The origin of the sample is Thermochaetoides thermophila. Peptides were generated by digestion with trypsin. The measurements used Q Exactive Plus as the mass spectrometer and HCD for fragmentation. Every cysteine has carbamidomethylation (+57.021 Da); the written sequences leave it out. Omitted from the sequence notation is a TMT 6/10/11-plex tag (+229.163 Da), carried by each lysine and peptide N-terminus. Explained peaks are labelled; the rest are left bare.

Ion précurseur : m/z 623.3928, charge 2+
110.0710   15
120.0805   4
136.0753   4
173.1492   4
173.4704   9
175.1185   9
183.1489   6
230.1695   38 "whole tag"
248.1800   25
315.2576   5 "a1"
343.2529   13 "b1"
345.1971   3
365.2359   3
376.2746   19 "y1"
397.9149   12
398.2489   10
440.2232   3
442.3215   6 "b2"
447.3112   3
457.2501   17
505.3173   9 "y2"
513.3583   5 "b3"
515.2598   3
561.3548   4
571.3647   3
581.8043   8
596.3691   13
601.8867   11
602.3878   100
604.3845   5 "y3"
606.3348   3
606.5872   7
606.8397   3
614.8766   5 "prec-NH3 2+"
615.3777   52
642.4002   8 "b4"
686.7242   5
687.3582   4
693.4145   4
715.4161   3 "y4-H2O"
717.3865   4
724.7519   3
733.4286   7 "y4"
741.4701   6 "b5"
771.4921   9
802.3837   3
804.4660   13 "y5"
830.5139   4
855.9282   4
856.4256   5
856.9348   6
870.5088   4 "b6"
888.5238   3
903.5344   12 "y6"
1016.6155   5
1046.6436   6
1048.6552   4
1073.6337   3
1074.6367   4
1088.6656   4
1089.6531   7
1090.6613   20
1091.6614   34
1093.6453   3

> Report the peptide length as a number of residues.
Peptide length = 7 residues.

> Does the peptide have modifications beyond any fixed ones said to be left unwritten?
Modifications to report: none.

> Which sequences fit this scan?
{"LVAEVEK": "99%"}